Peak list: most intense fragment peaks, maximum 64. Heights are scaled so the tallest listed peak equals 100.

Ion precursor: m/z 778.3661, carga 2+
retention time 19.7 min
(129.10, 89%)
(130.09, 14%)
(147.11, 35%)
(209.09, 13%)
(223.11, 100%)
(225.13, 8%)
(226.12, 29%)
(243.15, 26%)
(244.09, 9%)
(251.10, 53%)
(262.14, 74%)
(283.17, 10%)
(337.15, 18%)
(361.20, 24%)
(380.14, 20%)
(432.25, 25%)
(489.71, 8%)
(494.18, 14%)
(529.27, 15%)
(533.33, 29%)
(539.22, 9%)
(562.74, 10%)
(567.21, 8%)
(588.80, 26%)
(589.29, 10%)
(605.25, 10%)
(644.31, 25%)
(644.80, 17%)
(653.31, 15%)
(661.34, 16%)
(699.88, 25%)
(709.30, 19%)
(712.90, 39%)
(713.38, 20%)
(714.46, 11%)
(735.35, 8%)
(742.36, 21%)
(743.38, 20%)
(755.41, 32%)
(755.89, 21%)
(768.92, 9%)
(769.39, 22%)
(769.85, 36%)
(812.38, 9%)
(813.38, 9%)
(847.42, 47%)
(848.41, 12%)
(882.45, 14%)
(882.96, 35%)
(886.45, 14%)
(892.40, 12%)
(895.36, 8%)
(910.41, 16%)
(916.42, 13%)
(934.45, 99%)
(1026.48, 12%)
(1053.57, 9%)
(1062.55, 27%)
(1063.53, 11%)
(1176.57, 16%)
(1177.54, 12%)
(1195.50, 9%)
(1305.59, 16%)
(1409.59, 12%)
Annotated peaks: y1-H2O (129.10) | y1-NH3 (130.09) | y1 (147.11) | a2 (223.11) | internal EN (244.09) | b2 (251.10) | y2 (262.14) | y3 (361.20) | b3 (380.14) | y4 (432.25) | b9-H2O²⁺ (489.71) | b4 (494.18) | b10²⁺ (562.74) | y11²⁺ (588.80) | b5-NH3 (605.25) | y6-NH3 (644.31) | y12-NH3²⁺ (644.80) | y12²⁺ (653.31) | y6 (661.34) | b6 (709.30) | precursor-NH3²⁺ (769.85) | y8 (847.42) | b8 (895.36) | y9-H2O (916.42) | y9 (934.45) | y10 (1062.55) | y11 (1176.57) | b11 (1195.50) | y12 (1305.59) | b13 (1409.59)
Candidates:
  SYENKSGETQAVDK (0.99)
Bonds covered: 10 of 13; From protein: FMR1-interacting protein NUFIP2 (Nufip2, Q5F2E7); Position in protein: 168-181; Residues the ladder does not order: S1-Y2, G7-E8, T9-Q10

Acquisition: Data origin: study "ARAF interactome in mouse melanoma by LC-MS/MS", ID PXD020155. This sample is of Mus musculus origin. Experimental condition: strain: NRAS-mutated mouse melanoma cells; material: cultured melanoma cells; medium: HAM F-12 with 10% fetal bovine serum; extract: anti-ARAF immunoprecipitation, on-bead tryptic digest. Digest: trypsin. The instrument was Q Exactive HF-X, and the fragmentation method was HCD.